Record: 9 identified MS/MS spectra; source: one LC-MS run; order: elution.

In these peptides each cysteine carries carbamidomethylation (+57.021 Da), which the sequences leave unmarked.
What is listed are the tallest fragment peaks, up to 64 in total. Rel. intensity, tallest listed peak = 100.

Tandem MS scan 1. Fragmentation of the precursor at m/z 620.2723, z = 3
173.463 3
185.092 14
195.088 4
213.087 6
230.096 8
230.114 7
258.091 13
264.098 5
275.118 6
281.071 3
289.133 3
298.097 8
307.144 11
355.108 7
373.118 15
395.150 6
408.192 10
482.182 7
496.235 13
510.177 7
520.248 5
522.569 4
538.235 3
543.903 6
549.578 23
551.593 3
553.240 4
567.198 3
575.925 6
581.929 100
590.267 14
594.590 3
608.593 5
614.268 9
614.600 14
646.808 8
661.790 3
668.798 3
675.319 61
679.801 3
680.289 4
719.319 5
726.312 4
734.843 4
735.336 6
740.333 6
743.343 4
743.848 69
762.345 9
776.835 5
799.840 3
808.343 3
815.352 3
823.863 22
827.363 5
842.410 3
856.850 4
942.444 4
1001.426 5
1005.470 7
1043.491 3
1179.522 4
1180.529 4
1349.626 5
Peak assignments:
- 307.144: y(2) +CK
- 408.192: y(3) +T
- 762.345: y(6) +PQE
- 1179.522: y(9) +TCR
- 590.267: y(9) 2+
- 646.808: y(10) 2+ +I
- 1349.626: y(11) +G
- 675.319: y(11) 2+
- 743.848: y(12) 2+ +H
- 496.235: y(12) 3+
- 823.863: y(13) 2+ +C
- 549.578: y(13) 3+
- 581.929: y(14) 3+ +P
- 213.087: b(2) +DP
- 373.118: b(3) +C
- 510.177: b(4) +H
- 567.198: b(5) +G
- 661.790: b(11) 2+
- 726.312: b(12) 2+ +E
- 776.835: b(13) 2+ +T
- 856.850: b(14) 2+ +C
- 289.133: y(2)-H2O
- 734.843: y(12)-H2O 2+
- 735.336: y(12)-NH3 2+
- 815.352: y(13)-NH3 2+
- 355.108: b(3)-H2O
- 185.092: a(2)
- 482.182: a(4)
- 614.268: p-H2O 3+
- 614.600: p-NH3 3+
- 195.088: internal HG
- 230.096: internal PC-CO
- 258.091: internal PC
- 298.097: internal CH
- 395.150: internal PCH
- 1180.529: y(9) isotope
Proposed sequence: DPCHGITCRPQETCK
Certainty: confident, 99%
Next best: none close
Mods: only the fixed ones
Intensity explained: 80%
Backbone bonds with an ion: 11 of 14
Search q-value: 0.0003
Precursor neutral mass: 1857.795 Da

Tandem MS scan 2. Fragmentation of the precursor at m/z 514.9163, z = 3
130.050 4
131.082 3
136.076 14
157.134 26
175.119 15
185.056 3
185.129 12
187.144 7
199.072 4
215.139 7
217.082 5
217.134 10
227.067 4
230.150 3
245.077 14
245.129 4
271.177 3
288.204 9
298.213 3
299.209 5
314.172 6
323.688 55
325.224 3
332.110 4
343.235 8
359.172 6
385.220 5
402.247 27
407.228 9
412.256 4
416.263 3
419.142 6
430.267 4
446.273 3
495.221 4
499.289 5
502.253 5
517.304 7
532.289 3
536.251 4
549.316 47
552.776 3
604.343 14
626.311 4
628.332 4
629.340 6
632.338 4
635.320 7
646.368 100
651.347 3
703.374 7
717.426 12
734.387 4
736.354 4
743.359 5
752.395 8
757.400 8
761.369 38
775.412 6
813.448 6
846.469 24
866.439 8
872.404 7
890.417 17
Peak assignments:
- 175.119: y(1) +R
- 288.204: y(2) +I
- 446.273: y(4) +GT
- 632.338: y(6) +GE
- 703.374: y(7) +A
- 866.439: y(8) +Y
- 502.253: y(9) 2+ +H
- 552.776: y(10) 2+ +T
- 626.311: y(11) 2+ +F
- 736.354: y(13) 2+ +GY
- 271.177: y(2)-NH3
- 136.076: imm(Y)
Proposed sequence: AGYFTHYAGEGTIR
Certainty: fairly confident, 90%
Next best: none close
Mods: none
Intensity explained: 12%
Backbone bonds with an ion: 10 of 13
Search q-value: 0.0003
Precursor neutral mass: 1541.727 Da

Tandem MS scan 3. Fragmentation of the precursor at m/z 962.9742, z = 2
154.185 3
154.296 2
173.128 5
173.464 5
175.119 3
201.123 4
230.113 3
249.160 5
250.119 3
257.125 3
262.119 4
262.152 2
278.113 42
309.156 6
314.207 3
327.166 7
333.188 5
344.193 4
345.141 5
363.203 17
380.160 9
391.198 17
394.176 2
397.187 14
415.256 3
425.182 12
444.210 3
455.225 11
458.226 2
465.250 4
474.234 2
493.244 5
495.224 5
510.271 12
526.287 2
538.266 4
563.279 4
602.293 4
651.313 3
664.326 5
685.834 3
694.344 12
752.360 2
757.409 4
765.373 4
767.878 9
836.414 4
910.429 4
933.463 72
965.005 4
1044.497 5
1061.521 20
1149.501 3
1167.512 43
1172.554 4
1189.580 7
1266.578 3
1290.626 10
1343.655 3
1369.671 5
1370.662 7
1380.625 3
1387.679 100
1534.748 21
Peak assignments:
- 175.119: y(1) +R
- 262.152: y(2) +S
- 333.188: y(3) +A
- 563.279: y(5) +TE
- 664.326: y(6) +T
- 765.373: y(7) +T
- 836.414: y(8) +A
- 933.463: y(9) +P
- 1061.521: y(10) +Q
- 1189.580: y(11) +Q
- 1290.626: y(12) +T
- 1387.679: y(13) +P
- 694.344: y(13) 2+
- 1534.748: y(14) +F
- 767.878: y(14) 2+
- 278.113: b(3) +GGY
- 391.198: b(4) +I
- 538.266: b(5) +F
- 458.226: y(9)-H2O 2+
- 1044.497: y(10)-NH3
- 1172.554: y(11)-NH3
- 1369.671: y(13)-H2O
- 1370.662: y(13)-NH3
- 685.834: y(13)-NH3 2+
- 250.119: a(3)
- 363.203: a(4)
- 510.271: a(5)
- 230.113: internal TQ
- 257.125: internal QQ
- 309.156: internal PTQ-H2O
- 327.166: internal PTQ
- 455.225: internal PTQQ
- 474.234: internal FPTQ
Proposed sequence: GGYIFPTQQPATTTEASR
Certainty: confident, 99%
Next best: none close
Mods: none
Intensity explained: 71%
Backbone bonds with an ion: 14 of 17
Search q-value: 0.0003
Precursor neutral mass: 1923.934 Da

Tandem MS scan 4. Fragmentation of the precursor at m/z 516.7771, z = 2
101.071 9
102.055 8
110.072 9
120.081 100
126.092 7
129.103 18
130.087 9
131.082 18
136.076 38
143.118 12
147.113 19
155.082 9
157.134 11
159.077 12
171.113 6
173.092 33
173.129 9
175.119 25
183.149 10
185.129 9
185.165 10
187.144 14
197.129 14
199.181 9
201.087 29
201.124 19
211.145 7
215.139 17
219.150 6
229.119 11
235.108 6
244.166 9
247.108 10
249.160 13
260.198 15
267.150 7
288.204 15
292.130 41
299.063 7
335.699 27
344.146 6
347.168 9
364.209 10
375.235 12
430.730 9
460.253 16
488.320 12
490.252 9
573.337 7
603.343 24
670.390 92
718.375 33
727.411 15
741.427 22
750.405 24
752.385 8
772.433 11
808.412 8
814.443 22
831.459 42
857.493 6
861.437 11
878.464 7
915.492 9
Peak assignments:
- 175.119: y(1) +R
- 288.204: y(2) +L
- 375.235: y(3) +S
- 573.337: y(5) +TP
- 670.390: y(6) +P
- 335.699: y(6) 2+
- 741.427: y(7) +A
- 292.130: b(3) +SGF
- 120.081: imm(F)
Proposed sequence: SGFAPTPSLR
Certainty: confident, 99%
Next best: none close
Mods: none
Intensity explained: 31%
Backbone bonds with an ion: 6 of 9
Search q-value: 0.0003
Precursor neutral mass: 1031.540 Da

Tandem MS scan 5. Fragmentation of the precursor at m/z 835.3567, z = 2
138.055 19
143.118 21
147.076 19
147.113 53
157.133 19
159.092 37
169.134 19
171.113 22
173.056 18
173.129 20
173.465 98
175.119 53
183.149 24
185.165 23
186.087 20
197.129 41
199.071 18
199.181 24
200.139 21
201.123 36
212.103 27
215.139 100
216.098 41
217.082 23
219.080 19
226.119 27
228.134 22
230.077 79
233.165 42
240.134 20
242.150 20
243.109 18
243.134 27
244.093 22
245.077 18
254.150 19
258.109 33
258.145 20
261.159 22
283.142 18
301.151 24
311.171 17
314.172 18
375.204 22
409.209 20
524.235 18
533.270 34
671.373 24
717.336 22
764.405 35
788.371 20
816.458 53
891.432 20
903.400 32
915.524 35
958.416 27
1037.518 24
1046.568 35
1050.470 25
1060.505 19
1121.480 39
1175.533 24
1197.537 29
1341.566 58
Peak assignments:
- 147.113: y(1) +K
- 409.209: y(3) +FD
- 524.235: y(4) +D
- 958.416: y(8)
- 1121.480: y(9) +Y
- 1341.566: y(11) +GY
- 173.056: b(2) +DG
- 230.077: b(3) +G
Proposed sequence: DGGVGYYGTFEDFDK
Certainty: confident, 99%
Next best: none close
Mods: none
Intensity explained: 16%
Backbone bonds with an ion: 8 of 14
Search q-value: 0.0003
Precursor neutral mass: 1668.699 Da

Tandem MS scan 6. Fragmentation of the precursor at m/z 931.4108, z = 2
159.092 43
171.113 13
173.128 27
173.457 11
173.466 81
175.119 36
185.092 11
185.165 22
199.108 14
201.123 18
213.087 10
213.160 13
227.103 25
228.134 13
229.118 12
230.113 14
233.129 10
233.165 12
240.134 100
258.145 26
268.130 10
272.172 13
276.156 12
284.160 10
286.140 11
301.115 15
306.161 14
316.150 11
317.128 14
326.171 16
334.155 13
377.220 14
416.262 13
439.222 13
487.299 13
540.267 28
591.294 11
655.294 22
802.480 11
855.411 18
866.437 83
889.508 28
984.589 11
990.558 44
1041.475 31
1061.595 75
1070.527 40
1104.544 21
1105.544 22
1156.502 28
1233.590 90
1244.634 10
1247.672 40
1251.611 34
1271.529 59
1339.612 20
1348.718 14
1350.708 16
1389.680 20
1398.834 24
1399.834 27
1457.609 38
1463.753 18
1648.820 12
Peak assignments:
- 276.156: y(2) +EK
- 439.222: y(3) +Y
- 540.267: y(4) +T
- 655.294: y(5) +D
- 855.411: y(7) +SI
- 1041.475: y(9) +GE
- 1156.502: y(10) +D
- 1271.529: y(11) +D
- 1457.609: y(12) +W
- 258.145: b(3) +GSL
- 591.294: b(5) +FW
- 240.134: b(3)-H2O
- 316.150: internal SID
- 159.092: imm(W)
Proposed sequence: GSLFWDDGESIDTYEK
Certainty: confident, 99%
Next best: none close
Mods: none
Intensity explained: 27%
Backbone bonds with an ion: 10 of 15
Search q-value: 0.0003
Precursor neutral mass: 1860.807 Da
Probably mixed in: VLGGADTWATSTTIAGALR, charge 2, m/z 930.99; its peaks: y(1) 175.119, b(2) 213.160, y(4) 416.262, y(5) 487.299, y(8) 802.480, y(9) 889.508, y(10) 990.558, y(11) 1061.595, y(12) 1247.672, y(13) 1348.718, y(14) 1463.753

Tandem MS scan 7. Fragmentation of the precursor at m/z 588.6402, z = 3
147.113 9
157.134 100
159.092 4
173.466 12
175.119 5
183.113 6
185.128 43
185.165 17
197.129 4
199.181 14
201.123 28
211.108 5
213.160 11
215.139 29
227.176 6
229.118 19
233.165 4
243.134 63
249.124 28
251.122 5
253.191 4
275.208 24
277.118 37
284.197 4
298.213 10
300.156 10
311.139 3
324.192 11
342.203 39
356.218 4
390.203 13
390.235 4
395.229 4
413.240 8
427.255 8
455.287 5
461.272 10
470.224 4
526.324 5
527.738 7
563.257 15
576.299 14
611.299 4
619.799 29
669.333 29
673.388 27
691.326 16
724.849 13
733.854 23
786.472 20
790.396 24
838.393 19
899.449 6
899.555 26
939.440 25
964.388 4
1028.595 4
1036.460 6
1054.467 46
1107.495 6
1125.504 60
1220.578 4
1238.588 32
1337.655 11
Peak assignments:
- 147.113: y(1) +K
- 275.208: y(2) +K
- 390.235: y(3) +D
- 461.272: y(4) +A
- 576.299: y(5) +D
- 691.326: y(6) +D
- 838.393: y(7) +F
- 939.440: y(8) +T
- 470.224: y(8) 2+
- 1054.467: y(9) +D
- 527.738: y(9) 2+
- 1125.504: y(10) +A
- 563.257: y(10) 2+
- 1238.588: y(11) +L
- 619.799: y(11) 2+
- 1337.655: y(12) +V
- 669.333: y(12) 2+
- 733.854: y(13) 2+ +E
- 790.396: y(14) 2+ +I
- 185.128: b(2) +AL
- 298.213: b(3) +I
- 427.255: b(4) +E
- 526.324: b(5) +V
- 1036.460: y(9)-H2O
- 1107.495: y(10)-H2O
- 1220.578: y(11)-H2O
- 724.849: y(13)-H2O 2+
- 157.134: a(2)
- 185.165: internal VL-CO
- 199.181: internal LI-CO
- 201.123: internal EV-CO
- 211.108: internal EV-H2O
- 213.160: internal VL
- 215.139: internal IE-CO
- 227.176: internal LI
- 229.118: internal EV
- 243.134: internal IE
- 249.124: internal TF
- 284.197: internal VLA
- 300.156: internal LAD
- 324.192: internal IEV-H2O
- 342.203: internal IEV
- 356.218: internal LIE
- 413.240: internal EVLA
- 455.287: internal LIEV
Proposed sequence: ALIEVLADTFDDADKK
Certainty: confident, 99%
Next best: none close
Mods: none
Intensity explained: 82%
Backbone bonds with an ion: 14 of 15
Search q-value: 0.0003
Precursor neutral mass: 1762.899 Da

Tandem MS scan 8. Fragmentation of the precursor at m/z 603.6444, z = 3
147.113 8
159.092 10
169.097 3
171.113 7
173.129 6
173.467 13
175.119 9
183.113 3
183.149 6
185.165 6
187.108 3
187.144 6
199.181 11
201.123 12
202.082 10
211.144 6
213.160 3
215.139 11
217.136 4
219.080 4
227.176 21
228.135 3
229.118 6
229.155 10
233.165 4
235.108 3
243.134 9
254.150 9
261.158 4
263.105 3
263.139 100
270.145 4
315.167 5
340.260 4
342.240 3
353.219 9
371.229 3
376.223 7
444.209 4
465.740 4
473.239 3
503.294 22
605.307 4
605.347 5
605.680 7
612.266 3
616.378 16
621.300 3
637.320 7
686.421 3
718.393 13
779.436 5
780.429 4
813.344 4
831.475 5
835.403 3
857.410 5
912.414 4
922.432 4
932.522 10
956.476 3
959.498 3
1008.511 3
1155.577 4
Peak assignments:
- 175.119: y(1) +R
- 503.294: y(4) +TNL
- 616.378: y(5) +I
- 779.436: y(6) +Y
- 1008.511: y(8) +DN
- 1155.577: y(9) +F
- 202.082: b(2) +SN
- 315.167: b(3) +L
- 444.209: b(4) +E
- 637.320: b(6)-NH3
Proposed sequence: SNLEPLFDNYITNLR
Certainty: confident, 99%
Next best: none close
Mods: none
Intensity explained: 17%
Backbone bonds with an ion: 9 of 14
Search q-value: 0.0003
Precursor neutral mass: 1807.911 Da

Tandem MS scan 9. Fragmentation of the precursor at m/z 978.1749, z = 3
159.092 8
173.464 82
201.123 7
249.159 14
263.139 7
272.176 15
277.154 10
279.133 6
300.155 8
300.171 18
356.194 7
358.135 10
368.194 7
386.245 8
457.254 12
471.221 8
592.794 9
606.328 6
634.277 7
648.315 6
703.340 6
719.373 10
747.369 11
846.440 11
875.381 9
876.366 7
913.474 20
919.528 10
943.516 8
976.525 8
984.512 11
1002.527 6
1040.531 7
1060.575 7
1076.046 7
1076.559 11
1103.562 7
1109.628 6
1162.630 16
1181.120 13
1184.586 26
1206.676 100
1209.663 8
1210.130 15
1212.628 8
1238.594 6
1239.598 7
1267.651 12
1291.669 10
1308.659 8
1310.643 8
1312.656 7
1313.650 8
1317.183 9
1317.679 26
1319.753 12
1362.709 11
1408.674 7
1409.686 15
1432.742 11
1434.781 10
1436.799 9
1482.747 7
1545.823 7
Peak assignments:
- 875.381: y(7)
- 1184.586: y(10) +PIV
- 592.794: y(10) 2+
- 1312.656: y(11) +Q
- 1482.747: y(13) +GL
- 1040.531: y(18) 2+
- 1076.046: y(19) 2+ +A
- 1181.120: y(21) 2+ +PI
- 1317.183: y(24) 2+ +TNG
- 300.171: b(2) +LW
- 648.315: y(11)-NH3 2+
- 1308.659: y(24)-NH3 2+
- 1432.742: b(13)-H2O
- 272.176: a(2)
- 300.155: internal AEV
- 159.092: imm(W)
- 1313.650: y(11) isotope
- 1317.679: y(24) 2+ isotope
Proposed sequence: LWTNGPIAEVLQQGLQPIVNHTTCSR
Certainty: fairly confident, 90%
Next best: none close
Mods: only the fixed ones
Intensity explained: 25%
Backbone bonds with an ion: 8 of 25
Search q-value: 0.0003
Precursor neutral mass: 2931.503 Da

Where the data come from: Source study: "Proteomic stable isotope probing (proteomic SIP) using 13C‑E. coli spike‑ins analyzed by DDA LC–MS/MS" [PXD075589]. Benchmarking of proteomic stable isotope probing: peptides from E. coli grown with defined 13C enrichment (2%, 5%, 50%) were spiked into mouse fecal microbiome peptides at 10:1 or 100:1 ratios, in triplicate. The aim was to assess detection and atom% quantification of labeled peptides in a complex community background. Experimental condition: organism: mouse gut microbiome with Escherichia coli spike-in; material: feces peptides spiked with E. coli peptides; treatment: 13C-labeled E. coli peptide spike-in; dose: 2 atom% 13C. Protease: trypsin. Acquisition details: instrument Orbitrap Fusion, fragmentation HCD.